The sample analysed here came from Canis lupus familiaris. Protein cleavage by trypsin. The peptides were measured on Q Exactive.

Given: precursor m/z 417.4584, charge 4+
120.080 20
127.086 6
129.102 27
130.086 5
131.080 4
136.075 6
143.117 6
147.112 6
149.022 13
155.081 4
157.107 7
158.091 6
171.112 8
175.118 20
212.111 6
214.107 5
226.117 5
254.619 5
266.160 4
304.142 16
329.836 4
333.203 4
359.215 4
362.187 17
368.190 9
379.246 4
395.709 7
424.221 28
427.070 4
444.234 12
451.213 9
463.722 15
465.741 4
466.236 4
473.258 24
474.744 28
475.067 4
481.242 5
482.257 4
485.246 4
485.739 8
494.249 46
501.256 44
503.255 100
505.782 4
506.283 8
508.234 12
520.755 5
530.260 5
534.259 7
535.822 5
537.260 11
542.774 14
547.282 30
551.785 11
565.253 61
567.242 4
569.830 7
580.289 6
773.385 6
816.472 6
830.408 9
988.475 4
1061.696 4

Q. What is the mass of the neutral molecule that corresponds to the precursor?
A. Taking the proton mass 1.00728 off the m/z and then multiplying by 4 gives 1665.804 Da.

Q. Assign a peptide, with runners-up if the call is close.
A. RM(ox)FGGPGTGSRPSSTR
Confidence: 99%

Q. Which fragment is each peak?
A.
175.118: y1
547.282: y5
395.709: y7^2+
424.221: y8^2+
474.744: y9^2+
503.255: y10^2+
551.785: y11^2+
368.190: y11^3+
580.289: y12^2+
304.142: b2
451.213: b3
508.234: b4
254.619: b4^2+
565.253: b5
157.107: y1-18
158.091: y1-17
773.385: y7-17
830.408: y8-17
465.741: y9-18^2+
466.236: y9-17^2+
988.475: y10-17
494.249: y10-18^2+
542.774: y11-18^2+
444.234: b4-64
501.256: b5-64
537.260: a5
127.086: internal GP-28
155.081: internal GP
120.080: imm(F)

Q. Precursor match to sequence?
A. With a calculated m/z of 417.4574, the error comes to +2.4 ppm.

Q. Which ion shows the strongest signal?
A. m/z 503.255 = y10^2+; the last 10 residues (GTGSRPSSTR), charge 2+.